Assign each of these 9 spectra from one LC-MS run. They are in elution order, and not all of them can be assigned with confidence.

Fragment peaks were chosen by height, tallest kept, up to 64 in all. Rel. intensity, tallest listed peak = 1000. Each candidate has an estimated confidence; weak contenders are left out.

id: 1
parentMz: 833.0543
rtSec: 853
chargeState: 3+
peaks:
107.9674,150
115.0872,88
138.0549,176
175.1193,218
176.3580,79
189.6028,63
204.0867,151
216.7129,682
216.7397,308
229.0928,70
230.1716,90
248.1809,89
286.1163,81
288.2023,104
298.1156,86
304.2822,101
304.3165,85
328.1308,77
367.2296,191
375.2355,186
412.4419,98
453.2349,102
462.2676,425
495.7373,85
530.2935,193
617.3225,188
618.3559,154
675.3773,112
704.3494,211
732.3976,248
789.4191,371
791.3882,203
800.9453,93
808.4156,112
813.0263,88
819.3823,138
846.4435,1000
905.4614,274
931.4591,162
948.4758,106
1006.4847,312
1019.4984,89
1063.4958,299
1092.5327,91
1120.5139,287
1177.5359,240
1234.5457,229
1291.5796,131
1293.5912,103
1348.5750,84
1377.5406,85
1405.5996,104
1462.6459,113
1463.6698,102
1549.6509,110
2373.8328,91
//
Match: [TMT6plex]-HYSSSRSGGGGGGGGC[Carbamidomethyl]GGGGGVSSLR picked at isotope +1 (very likely)
Theoretical neutral mass: 2495.1523 Da
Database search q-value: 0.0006
Measured neutral mass: 2496.141 Da (M+1 peak)
Matched peaks: 175.1193 [y1], 229.0928 [int. GGGG], 230.1716 [tag ion], 288.2023 [y2], 367.2296 [b1], 375.2355 [y3], 462.2676 [y4], 530.2935 [b2], 617.3225 [b3], 618.3559 [y6], 675.3773 [y7], 704.3494 [b4], 732.3976 [y8], 789.4191 [y9], 791.3882 [b5], 846.4435 [y10], 1006.4847 [y11], 1063.4958 [y12], 1120.5139 [y13], 1177.5359 [y14], 1234.5457 [y15], 1291.5796 [y16], 1405.5996 [y18], 1462.6459 [y19], 1549.6509 [y20]

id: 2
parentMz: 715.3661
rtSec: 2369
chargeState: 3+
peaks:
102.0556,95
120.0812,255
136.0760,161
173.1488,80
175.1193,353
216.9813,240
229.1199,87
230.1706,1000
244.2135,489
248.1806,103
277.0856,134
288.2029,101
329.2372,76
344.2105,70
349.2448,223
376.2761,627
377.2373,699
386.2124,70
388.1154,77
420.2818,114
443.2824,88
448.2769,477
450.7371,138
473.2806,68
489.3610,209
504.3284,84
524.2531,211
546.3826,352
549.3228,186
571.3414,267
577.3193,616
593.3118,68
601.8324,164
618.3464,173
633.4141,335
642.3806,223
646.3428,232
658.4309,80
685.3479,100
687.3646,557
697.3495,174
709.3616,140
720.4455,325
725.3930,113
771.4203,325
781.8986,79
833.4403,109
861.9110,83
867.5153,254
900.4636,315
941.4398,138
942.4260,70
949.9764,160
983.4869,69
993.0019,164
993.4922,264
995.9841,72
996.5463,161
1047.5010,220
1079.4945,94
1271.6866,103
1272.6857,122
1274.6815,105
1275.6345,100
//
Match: no reliable match
Measured neutral mass: 2143.076 Da

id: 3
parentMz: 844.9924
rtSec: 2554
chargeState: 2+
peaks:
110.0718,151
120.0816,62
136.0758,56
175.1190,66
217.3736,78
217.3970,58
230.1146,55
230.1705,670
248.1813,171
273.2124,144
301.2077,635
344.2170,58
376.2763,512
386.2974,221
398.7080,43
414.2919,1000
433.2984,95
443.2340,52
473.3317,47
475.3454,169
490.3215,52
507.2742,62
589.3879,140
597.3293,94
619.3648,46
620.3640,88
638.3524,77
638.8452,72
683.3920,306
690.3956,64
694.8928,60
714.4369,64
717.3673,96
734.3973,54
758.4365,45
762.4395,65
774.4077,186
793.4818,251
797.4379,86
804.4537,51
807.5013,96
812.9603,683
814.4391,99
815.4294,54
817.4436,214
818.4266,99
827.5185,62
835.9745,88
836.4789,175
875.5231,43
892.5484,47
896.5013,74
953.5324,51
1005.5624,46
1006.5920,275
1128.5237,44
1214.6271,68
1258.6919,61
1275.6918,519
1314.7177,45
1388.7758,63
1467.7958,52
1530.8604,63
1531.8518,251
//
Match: [TMT6plex]-ALPGDNVGFNVK[TMT6plex] (near certain)
Theoretical neutral mass: 1687.9663 Da
Precursor error: +2.3 ppm
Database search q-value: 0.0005
Measured neutral mass: 1687.970 Da
Matched peaks: 120.0816 [immonium F], 230.1705 [tag ion], 273.2124 [a1], 301.2077 [b1], 376.2763 [y1], 386.2974 [a2], 414.2919 [b2], 475.3454 [y2], 589.3879 [y3], 638.3524 [y10++], 683.3920 [b5], 694.8928 [y11++], 793.4818 [y5], 797.4379 [b6], 836.4789 [prec-NH3++], 875.5231 [y6-NH3], 892.5484 [y6], 896.5013 [b7], 953.5324 [b8], 1006.5920 [y7], 1214.6271 [b10], 1275.6918 [y10], 1388.7758 [y11]

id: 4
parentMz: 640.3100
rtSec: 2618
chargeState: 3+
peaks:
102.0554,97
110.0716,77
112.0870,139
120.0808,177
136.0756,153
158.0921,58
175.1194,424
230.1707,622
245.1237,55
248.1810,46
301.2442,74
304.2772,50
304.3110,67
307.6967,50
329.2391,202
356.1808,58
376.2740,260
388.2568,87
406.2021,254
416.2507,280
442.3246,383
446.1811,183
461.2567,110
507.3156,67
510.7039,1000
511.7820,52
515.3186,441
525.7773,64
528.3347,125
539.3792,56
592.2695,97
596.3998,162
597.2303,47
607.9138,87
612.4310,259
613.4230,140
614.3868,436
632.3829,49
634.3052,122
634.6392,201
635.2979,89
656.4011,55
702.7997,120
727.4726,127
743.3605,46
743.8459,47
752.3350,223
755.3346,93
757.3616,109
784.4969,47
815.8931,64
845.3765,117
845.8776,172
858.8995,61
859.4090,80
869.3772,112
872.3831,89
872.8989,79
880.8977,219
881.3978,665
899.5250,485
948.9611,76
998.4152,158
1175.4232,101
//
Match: [TMT6plex]-WVVIGDENYGEGSSR with a sodium ion in place of a proton (+21.982 Da) (unlocalised) (very likely)
Measured neutral mass: 1917.908 Da
Matched peaks: 102.0554 [immonium E], 112.0870 [immonium R-NH3], 136.0756 [immonium Y], 158.0921 [y1-NH3], 175.1194 [y1], 230.1707 [tag ion], 245.1237 [y2-NH3], 388.2568 [a1], 406.2021 [y4], 416.2507 [b1], 510.7039 [y9++], 515.3186 [b2], 592.2695 [y6], 614.3868 [b3], 634.3052 [prec-H2O+++], 634.6392 [prec-NH3+++], 702.7997 [y13++], 727.4726 [b4], 752.3350 [y14++], 755.3346 [y7], 784.4969 [b5], 869.3772 [y8], 899.5250 [b6], 1175.4232 [y11-NH3]

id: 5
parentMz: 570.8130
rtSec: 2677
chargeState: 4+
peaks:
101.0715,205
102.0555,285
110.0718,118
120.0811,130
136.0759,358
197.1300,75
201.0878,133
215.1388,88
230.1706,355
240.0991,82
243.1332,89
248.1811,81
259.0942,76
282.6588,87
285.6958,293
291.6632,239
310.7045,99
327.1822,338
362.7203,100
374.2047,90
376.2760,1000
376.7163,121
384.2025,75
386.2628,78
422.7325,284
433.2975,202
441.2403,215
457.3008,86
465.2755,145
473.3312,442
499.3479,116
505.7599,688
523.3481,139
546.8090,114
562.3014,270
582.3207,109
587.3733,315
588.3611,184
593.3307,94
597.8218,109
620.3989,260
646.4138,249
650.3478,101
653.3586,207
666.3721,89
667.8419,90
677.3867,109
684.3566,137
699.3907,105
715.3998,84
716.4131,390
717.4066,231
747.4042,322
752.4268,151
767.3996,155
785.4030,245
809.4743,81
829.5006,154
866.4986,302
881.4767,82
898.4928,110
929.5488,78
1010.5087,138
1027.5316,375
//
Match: [TMT6plex]-HSQAVEELAEQLEQT[Dehydrated]K[TMT6plex] (toss-up); else [TMT6plex]-HSQAVEELAEQLE[Dehydrated]QTK[TMT6plex] (long shot)
Measured neutral mass: 2279.223 Da
Matched peaks (best match): 101.0715 [immonium Q], 102.0555 [immonium E], 110.0718 [immonium H], 230.1706 [tag ion], 282.6588 [b3-H2O++], 291.6632 [b3++], 327.1822 [b4++], 376.2760 [y1], 376.7163 [b5++], 441.2403 [b6++], 505.7599 [b7++], 562.3014 [b8++], 582.3207 [b3], 587.3733 [y3], 597.8218 [b9++], 653.3586 [b4], 699.3907 [y4-NH3], 716.4131 [y4], 752.4268 [b5], 829.5006 [y5], 881.4767 [b6], 1010.5087 [b7]

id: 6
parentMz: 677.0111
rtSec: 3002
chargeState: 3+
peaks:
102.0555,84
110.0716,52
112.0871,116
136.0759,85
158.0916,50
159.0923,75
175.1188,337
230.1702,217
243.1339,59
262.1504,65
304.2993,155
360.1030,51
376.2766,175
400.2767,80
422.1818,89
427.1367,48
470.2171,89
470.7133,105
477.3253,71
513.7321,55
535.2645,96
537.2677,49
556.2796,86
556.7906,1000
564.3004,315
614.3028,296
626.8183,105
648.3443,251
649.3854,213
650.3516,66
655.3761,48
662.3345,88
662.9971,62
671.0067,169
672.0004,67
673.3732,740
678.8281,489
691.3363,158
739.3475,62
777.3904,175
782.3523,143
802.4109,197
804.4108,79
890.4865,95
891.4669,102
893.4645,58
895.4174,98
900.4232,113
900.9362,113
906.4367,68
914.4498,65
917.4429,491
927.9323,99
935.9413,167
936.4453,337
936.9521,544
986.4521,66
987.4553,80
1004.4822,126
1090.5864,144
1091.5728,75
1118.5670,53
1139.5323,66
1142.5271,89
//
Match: none found
Measured neutral mass: 2028.011 Da

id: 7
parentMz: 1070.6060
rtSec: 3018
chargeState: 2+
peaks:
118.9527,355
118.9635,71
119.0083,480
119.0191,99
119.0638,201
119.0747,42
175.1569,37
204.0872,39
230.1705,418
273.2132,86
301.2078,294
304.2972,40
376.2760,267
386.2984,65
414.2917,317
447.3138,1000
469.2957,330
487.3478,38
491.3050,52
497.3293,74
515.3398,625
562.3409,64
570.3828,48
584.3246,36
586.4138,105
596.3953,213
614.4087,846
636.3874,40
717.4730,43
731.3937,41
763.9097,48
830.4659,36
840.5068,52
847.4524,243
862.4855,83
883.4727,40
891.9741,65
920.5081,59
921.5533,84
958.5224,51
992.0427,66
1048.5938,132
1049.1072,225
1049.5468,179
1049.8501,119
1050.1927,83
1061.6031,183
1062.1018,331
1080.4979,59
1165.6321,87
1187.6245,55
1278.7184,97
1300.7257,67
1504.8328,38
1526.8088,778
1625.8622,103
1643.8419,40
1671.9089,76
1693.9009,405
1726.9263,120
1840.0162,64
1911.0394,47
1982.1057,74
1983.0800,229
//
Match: [TMT6plex]-ALTVPELTQQVFDAK[TMT6plex] and a sodium ion in place of a proton (+21.982 Da), position not fixed by the fragments (very likely)
Measured neutral mass: 2139.197 Da
Matched peaks: 230.1705 [tag ion], 273.2132 [a1], 301.2078 [b1], 376.2760 [y1], 386.2984 [a2], 414.2917 [b2], 447.3138 [y2], 487.3478 [a3], 497.3293 [b3-H2O], 515.3398 [b3], 584.3246 [y3], 586.4138 [a4], 596.3953 [b4-H2O], 614.4087 [b4], 731.3937 [y4], 763.9097 [y11++], 830.4659 [y5], 840.5068 [b6], 920.5081 [y14++], 958.5224 [y6], 1061.6031 [prec-H2O++], 1062.1018 [prec-NH3++], 1187.6245 [y8], 1300.7257 [y9], 1526.8088 [y11], 1625.8622 [y12], 1693.9009 [b13], 1726.9263 [y13], 1840.0162 [y14]

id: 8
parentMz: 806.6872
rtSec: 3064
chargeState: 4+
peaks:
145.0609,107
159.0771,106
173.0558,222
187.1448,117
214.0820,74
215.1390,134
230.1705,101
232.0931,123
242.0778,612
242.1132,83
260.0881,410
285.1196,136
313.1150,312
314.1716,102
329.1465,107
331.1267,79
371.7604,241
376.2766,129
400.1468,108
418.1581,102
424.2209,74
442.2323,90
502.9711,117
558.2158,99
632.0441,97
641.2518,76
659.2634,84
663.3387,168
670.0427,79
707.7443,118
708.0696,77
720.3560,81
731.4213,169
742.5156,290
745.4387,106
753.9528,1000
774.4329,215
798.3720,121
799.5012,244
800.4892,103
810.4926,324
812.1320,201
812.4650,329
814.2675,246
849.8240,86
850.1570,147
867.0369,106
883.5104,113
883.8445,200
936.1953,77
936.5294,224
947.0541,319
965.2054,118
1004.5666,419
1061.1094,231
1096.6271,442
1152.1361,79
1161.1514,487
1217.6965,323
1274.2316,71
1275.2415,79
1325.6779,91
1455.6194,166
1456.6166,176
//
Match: DGSASGTTLLEALDC[Carbamidomethyl]ILPPTRPTDK[TMT6plex]PLR (near certain)
Theoretical neutral mass: 3222.7121 Da
Precursor error: +2.3 ppm
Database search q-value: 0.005
Measured neutral mass: 3222.720 Da
Matched peaks: 145.0609 [a2], 159.0771 [int. SA], 173.0558 [b2], 187.1448 [int. TL-CO], 215.1390 [int. TL], 230.1705 [tag ion], 232.0931 [a3], 242.0778 [b3-H2O], 260.0881 [b3], 313.1150 [b4-H2O], 314.1716 [int. LEA], 331.1267 [b4], 371.7604 [y4++], 400.1468 [b5-H2O], 418.1581 [b5], 502.9711 [y11+++], 558.2158 [b7-H2O], 659.2634 [b8-H2O], 670.0427 [y15+++], 707.7443 [y16+++], 731.4213 [y17+++], 742.5156 [y4], 745.4387 [y11-NH3++], 753.9528 [y11++], 774.4329 [y18+++], 810.4926 [y12++], 812.1320 [y19+++], 812.4650 [y19+++ isotope], 849.8240 [y20+++], 850.1570 [y20+++ isotope], 867.0369 [y13++], 883.5104 [y21+++], 883.8445 [y21+++ isotope], 936.1953 [y23+++], 936.5294 [y23+++ isotope], 947.0541 [y14++], 965.2054 [y24+++], 1004.5666 [y15++], 1061.1094 [y16++], 1096.6271 [y17++], 1152.1361 [y18-H2O++], 1161.1514 [y18++], 1217.6965 [y19++], 1274.2316 [y20++]

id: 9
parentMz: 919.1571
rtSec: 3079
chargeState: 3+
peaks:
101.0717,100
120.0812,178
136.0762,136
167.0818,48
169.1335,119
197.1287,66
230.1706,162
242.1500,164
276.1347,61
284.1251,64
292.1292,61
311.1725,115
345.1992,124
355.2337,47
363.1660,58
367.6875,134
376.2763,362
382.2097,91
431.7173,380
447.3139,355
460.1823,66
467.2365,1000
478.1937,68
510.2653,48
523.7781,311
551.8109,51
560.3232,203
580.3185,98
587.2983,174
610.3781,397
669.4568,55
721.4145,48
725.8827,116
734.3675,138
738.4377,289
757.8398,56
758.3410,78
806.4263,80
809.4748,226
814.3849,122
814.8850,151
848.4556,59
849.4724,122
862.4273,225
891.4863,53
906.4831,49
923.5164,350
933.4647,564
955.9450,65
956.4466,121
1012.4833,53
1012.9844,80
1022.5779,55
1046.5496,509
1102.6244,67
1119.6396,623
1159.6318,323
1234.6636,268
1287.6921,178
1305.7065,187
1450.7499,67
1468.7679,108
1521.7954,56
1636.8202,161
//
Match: [TMT6plex]-N[Deamidated]NQFQALLQYADPVNAQYAK[TMT6plex] (very likely); else [TMT6plex]-NN[Deamidated]QFQALLQYADPVNAQYAK[TMT6plex] (long shot)
Theoretical neutral mass: 2754.4383 Da
Precursor error: +4.1 ppm
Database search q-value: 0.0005
Measured neutral mass: 2754.449 Da
Matched peaks (best match): 101.0717 [immonium Q], 120.0812 [immonium F], 136.0762 [immonium Y], 169.1335 [int. PV-CO], 197.1287 [int. PV], 230.1706 [tag ion], 242.1500 [int. LQ], 276.1347 [int. QF], 284.1251 [int. ADP], 292.1292 [int. QY], 311.1725 [int. PVN], 345.1992 [b1], 355.2337 [int. LLQ], 363.1660 [int. QYA], 376.2763 [y1], 382.2097 [int. PVNA], 447.3139 [y2], 478.1937 [int. QYAD], 510.2653 [int. PVNAQ], 551.8109 [y8-NH3++], 560.3232 [y8++], 587.2983 [b3], 610.3781 [y3], 721.4145 [y4-NH3], 725.8827 [y11-H2O++], 734.3675 [b4], 738.4377 [y4], 809.4748 [y5], 862.4273 [b5], 906.4831 [y6-NH3], 923.5164 [y6], 933.4647 [b6], 1022.5779 [y7], 1046.5496 [b7], 1119.6396 [y8], 1159.6318 [b8], 1234.6636 [y9], 1287.6921 [b9], 1305.7065 [y10], 1450.7499 [b10], 1468.7679 [y11], 1521.7954 [b11], 1636.8202 [b12]

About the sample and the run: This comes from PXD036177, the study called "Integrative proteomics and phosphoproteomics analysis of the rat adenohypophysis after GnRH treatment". The sample comes from Rattus norvegicus. The sample: material: adenohypophysis; multiplexed conditions: negative control and GnRH (gonadorelin) treated. Protease: trypsin. Instrument used: Q Exactive HF. Fragmentation used: HCD.